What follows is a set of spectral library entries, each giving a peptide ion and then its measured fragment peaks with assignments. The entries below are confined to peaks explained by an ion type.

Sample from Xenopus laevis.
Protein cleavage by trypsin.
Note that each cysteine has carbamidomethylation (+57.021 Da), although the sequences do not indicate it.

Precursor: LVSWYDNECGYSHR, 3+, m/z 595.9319
86.098	43	imm. L/I
110.071	5	imm. H
136.074	17	imm. Y
159.090	13	imm. W
175.119	20	y1
185.164	100	a2
213.160	43	b2
225.099	8	int(SH)
230.074	4	int(DN)
244.094	6	int(NE)
246.124	70	int(SW-CO)
251.102	6	int(YS)
256.109	5	int(SW-H2O)
274.120	62	int(SW)
279.094	8	int(YD)
282.183	5	b3-H2O
295.146	5	y2-NH3
300.183	5	b3
312.180	14	y2
382.182	3	y3-NH3
390.166	4	y6^2+
399.218	26	y3
437.183	6	int(SWY)
445.688	4	y7-H2O^2+
522.185	5	int(YDNE)
552.213	6	int(SWYD)
562.278	8	y4
619.288	35	y5
650.750	8	y10^2+
735.286	6	y11-NH3^2+
762.288	4	y6-NH3
778.323	4	y12-H2O^2+
779.338	42	y6
787.319	42	y12^2+
890.346	3	y7-H2O
908.355	10	y7
1005.385	3	y8-NH3
1022.419	24	y8
1120.413	4	y9-NH3
1137.422	22	y9
1283.511	9	y10-NH3
1300.496	12	y10
1486.588	6	y11
1556.610	21	y12-NH3
1573.589	37	y12
1672.654	5	y13
Match probability: 99%

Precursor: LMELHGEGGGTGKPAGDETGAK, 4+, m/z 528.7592
84.082	6	imm. K-NH3
86.099	22	imm. L/I
104.054	3	imm. M
110.073	6	imm. H
129.103	29	y1-H2O
130.085	3	y1-NH3
141.102	2	int(PA-CO)
147.113	4	y1
169.097	3	int(PA)
186.125	12	int(GK)
217.139	36	a2
233.096	3	int(ME-CO)
245.135	11	b2
251.149	3	int(LH)
261.092	5	int(ME)
275.175	4	y3
341.147	7	int(PAGD)
362.185	4	int(ELH-H2O)
376.224	9	y4
380.195	8	int(ELH)
437.213	2	int(ELHG)
487.254	2	b4
505.274	7	y5
511.242	4	int(MELH)
524.510	2	prec-NH3^4+
566.273	3	y12^2+
571.245	2	int(PAGDET)
624.298	4	b5
666.955	3	y21^3+
677.315	12	y7
744.887	3	y17^2+
748.348	16	y8
810.398	2	b7
813.384	6	y18^2+
827.376	2	y9-H2O
845.404	69	y9
1302.643	11	y15
1431.699	4	y16
1470.698	2	y17-H2O
1488.714	22	y17
1607.730	2	b17
1625.784	20	y18
1738.871	11	y19
1849.898	28	y20-H2O
1867.913	74	y20
1998.950	100	y21
2112.038	42	prec
Match probability: 99%